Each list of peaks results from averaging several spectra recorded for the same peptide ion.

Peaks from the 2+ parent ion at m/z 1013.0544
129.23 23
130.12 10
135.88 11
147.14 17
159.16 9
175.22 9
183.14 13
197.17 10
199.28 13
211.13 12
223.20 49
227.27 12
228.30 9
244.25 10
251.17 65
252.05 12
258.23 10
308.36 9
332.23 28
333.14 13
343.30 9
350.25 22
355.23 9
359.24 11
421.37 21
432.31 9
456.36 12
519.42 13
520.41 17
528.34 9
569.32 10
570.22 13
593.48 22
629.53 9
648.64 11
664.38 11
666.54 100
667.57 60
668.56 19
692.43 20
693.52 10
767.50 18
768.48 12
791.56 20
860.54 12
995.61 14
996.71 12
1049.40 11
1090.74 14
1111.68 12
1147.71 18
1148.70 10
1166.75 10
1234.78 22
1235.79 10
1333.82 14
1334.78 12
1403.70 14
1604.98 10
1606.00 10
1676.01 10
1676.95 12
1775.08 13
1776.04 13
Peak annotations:
129.23,y1-H2O+
147.14,y1+
223.20,a2+
251.17,b2+
258.23,y2-H2O+
332.23,b3-H2O+
350.25,b3+
421.37,b4+
432.31,y4+
519.42,y5+
593.48,b6+
666.54,y6+
692.43,b7+
693.52,b7+ 13C
767.50,y7+
791.56,b8+
860.54,b9-H2O+
1090.74,y10+
1147.71,y11+
1148.70,y11+ 13C
1234.78,y12+
1235.79,y12+ 13C
1333.82,y13+
1334.78,y13+ 13C
1604.98,y16+
1606.00,y16+ 13C
1676.01,y17+
1676.95,y17+ 13C
1775.08,y18+
1776.04,y18+ 13C
Sequences that fit: {"HLVAGDVVSGPLITFSGVEK": "99%"}
Modifications: none
Molecular formula: C92H149N23O28
Matched intensity: 59%
Bond coverage: 13 of 19

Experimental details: Species of origin: Zea mays. Acquired with HCD fragmentation. MS2 resolution: low (0.5 m/z tolerance).